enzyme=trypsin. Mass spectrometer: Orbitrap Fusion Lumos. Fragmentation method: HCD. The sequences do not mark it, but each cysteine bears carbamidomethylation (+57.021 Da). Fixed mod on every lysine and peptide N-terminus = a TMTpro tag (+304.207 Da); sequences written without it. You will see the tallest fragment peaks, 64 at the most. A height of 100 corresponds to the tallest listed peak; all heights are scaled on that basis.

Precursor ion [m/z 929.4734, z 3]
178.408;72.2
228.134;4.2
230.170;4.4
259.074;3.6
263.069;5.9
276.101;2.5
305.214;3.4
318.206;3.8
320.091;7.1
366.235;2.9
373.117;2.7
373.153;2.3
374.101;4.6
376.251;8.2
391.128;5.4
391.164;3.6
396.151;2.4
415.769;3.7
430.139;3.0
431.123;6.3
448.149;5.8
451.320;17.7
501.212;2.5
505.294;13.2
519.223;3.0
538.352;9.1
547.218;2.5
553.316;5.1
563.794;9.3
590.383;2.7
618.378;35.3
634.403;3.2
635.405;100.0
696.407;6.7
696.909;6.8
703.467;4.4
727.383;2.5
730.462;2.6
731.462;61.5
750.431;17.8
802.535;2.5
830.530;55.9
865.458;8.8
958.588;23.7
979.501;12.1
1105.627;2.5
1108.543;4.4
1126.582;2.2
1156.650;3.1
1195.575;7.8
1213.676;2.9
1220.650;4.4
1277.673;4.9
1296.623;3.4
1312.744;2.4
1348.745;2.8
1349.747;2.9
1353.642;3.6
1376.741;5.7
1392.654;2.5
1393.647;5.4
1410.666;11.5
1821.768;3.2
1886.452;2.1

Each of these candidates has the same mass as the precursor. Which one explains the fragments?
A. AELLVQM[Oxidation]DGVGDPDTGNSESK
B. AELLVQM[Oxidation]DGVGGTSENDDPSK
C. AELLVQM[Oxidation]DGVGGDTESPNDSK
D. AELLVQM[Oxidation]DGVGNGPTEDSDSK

AELLVQM[Oxidation]DGVGGTSENDDPSK, option B.

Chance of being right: 99%
Fragment annotation: 228.134 internal VQ | 263.069 internal M[Oxidation]D | 276.101 internal QM[Oxidation] | 305.214 whole tag | 318.206 y3++ | 320.091 internal M[Oxidation]DG | 376.251 b1 | 391.128 internal QM[Oxidation]D | 448.149 internal QM[Oxidation]DG | 451.320 y1 | 505.294 b2 | 538.352 y2 | 590.383 a3 | 618.378 b3 | 635.405 y3 | 703.467 a4 | 731.462 b4 | 750.431 y4 | 802.535 a5 | 830.530 b5 | 865.458 y5 | 958.588 b6 | 979.501 y6 | 1105.627 b7 | 1108.543 y7 | 1156.650 b8-CH4SO | 1195.575 y8 | 1213.676 b9-CH4SO | 1220.650 b8 | 1277.673 b9 | 1296.623 y9 | 1312.744 b10-CH4SO | 1348.745 a10 | 1349.747 a10 13C | 1353.642 y10 | 1376.741 b10 | 1392.654 y11-H2O | 1393.647 y11-NH3 | 1410.666 y11